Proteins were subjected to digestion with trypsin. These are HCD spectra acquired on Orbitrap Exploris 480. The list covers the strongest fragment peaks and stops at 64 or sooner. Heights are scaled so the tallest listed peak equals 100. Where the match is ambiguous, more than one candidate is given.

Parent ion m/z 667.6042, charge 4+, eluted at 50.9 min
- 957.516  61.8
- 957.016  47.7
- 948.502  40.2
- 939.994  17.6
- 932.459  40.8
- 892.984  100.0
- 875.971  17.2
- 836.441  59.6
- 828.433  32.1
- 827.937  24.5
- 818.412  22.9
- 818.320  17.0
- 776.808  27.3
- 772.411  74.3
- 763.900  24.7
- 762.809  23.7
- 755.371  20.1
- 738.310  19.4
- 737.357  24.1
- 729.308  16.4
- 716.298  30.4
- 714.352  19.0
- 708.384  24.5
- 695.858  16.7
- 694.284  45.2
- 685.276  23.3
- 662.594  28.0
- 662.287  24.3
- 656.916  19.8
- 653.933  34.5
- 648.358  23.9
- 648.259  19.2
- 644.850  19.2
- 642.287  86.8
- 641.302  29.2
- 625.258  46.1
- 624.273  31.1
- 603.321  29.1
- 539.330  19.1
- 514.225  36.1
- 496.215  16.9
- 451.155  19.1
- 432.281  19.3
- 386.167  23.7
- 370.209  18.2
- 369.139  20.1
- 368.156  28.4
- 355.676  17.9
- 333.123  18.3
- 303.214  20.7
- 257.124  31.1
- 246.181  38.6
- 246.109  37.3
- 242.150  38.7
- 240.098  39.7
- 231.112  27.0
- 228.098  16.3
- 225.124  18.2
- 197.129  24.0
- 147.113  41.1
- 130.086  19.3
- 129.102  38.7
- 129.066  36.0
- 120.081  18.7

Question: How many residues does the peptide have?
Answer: Residue count: 22.

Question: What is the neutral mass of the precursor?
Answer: Taking the proton mass 1.00728 off the m/z and then multiplying by 4 gives 2666.388 Da.

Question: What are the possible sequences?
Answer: QQEQQIQLQQQQQRQVSESVVK
P(correct): 0.90
Could also be: none

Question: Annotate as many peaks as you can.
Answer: 129.102 (y1-18) | 130.086 (y1-17) | 147.113 (y1) | 240.098 (b2-17) | 242.150 (QI internal) | 246.181 (y2) | 257.124 (b2) | 368.156 (b3-18) | 369.139 (b3-17) | 370.209 (QQI internal) | 386.167 (b3) | 432.281 (y4) | 496.215 (b4-18) | 514.225 (b4) | 624.273 (b5-18) | 625.258 (b5-17) | 642.287 (b5) | 648.358 (y6) | 708.384 (y12^2+) | 737.357 (b6-18) | 755.371 (b6) | 763.900 (y13-17^2+) | 772.411 (y13^2+) | 836.441 (y14^2+) | 892.984 (y15^2+) | 948.502 (y16-17^2+) | 957.016 (y16^2+) | 957.516 (y16^2+ isotope)

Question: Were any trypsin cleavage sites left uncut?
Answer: The count is 1, after R14.